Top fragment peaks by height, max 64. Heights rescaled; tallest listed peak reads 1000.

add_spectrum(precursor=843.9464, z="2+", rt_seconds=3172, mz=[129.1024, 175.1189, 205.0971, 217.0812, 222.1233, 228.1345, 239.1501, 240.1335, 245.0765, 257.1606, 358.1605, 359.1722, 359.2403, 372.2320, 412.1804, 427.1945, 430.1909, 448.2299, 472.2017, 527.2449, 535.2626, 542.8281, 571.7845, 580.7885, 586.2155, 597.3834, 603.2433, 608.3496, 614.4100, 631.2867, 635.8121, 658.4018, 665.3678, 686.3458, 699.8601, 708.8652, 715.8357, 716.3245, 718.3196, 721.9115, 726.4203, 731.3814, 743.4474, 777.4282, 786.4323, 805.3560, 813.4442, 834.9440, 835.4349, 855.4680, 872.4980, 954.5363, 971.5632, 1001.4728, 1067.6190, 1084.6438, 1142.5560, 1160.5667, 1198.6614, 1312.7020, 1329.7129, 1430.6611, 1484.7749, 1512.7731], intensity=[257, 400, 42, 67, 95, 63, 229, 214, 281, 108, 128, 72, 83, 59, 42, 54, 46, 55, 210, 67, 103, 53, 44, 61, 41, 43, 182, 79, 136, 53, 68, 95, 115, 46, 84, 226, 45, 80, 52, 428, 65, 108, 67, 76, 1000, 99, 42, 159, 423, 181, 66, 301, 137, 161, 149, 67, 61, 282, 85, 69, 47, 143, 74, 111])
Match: DELNMIVEEVRAIR (high, 99%)
PTMs: none
Formula: C71H123N21O24S
Theoretical neutral mass: 1685.8771 Da
Precursor mass error: +0.7 ppm
Explained peaks: 175.1189 y_1, 217.0812 a_2, 228.1345 int(LN), 245.0765 b_2, 358.1605 b_3, 359.1722 int(LNM), 359.2403 y_3, 472.2017 b_4, 542.8281 y_9^2+, 586.2155 b_5-NH3, 597.3834 y_5-NH3, 603.2433 b_5, 608.3496 y_10^2+, 614.4100 y_5, 665.3678 y_11^2+, 716.3245 b_6, 721.9115 y_12^2+, 726.4203 y_6-NH3, 743.4474 y_6, 777.4282 y_13-H2O^2+, 786.4323 y_13^2+, 834.9440 precursor-H2O^2+, 835.4349 precursor-NH3^2+, 855.4680 y_7-NH3, 872.4980 y_7, 954.5363 y_8-NH3, 971.5632 y_8, 1067.6190 y_9-NH3, 1084.6438 y_9, 1198.6614 y_10-NH3, 1312.7020 y_11-NH3, 1484.7749 a_13, 1512.7731 b_13

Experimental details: Experimental condition: run type: standard. Fragmentation technique: HCD. Sample: chemically synthesised peptides.